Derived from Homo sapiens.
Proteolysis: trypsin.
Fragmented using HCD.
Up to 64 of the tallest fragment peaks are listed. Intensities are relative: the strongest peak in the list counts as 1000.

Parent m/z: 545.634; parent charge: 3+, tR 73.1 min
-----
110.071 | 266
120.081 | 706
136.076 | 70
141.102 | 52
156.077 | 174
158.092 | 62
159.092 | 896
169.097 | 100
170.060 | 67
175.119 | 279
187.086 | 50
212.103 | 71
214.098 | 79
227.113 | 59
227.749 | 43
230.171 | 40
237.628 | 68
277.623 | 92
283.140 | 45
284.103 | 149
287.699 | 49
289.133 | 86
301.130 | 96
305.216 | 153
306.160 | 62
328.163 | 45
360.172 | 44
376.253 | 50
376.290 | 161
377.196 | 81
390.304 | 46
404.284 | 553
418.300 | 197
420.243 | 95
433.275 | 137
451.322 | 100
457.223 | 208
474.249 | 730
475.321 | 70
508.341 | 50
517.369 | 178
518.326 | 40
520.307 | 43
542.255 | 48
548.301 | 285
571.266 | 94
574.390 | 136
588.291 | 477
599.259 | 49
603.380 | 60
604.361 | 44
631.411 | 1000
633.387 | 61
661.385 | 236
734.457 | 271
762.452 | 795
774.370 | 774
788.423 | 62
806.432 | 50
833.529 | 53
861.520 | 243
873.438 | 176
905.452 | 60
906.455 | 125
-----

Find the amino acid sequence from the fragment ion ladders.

Precursor record: m/z 545.634 | charge 3+ | neutral mass 1633.880 Da.

y fragments, read from the C-terminus, starting with one water and one proton (19.018):
y1 175.119: +156.101 = R
y2 306.160: +131.041 = M
y3 377.196: +71.036 = A
y4 474.249: +97.053 = P
y5 588.291: +114.042 = N
y6 774.370: +186.079 = W
y7 873.438: +99.068 = V
Step from the last y ion to MH+: 761.45 = an open gap

The b ions, taken from the N-terminus, build up from a proton (1.007):
b1 404.284: +403.277 = V with the terminal +304.21
b2 517.369: +113.085 = L/I
b3 574.390: +57.021 = G
b4 631.411: +57.021 = G
b5 762.452: +131.041 = M
b6 861.520: +99.068 = V

For the matched peptide, (+304.21)-VIGGMVWNPAMR, the calculated mass is 1633.876 Da. The masses do not tell L from I, so that choice is not read from the ladders.

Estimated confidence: 0.99
Peak identities:
141.102: int. PA-28
158.092: y1-17
159.092: W immonium
169.097: int. PA
175.119: y1
212.103: int. NP
237.628: y4^2+
283.140: int. NPA
289.133: y2-17
301.130: int. WN
305.216: cleaved tag
306.160: y2
360.172: y3-17
376.290: a1
377.196: y3
404.284: b1
457.223: y4-17
474.249: y4
517.369: b2
571.266: y5-17
574.390: b3
588.291: y5
631.411: b4
734.457: a5
762.452: b5
774.370: y6
833.529: a6
861.520: b6
873.438: y7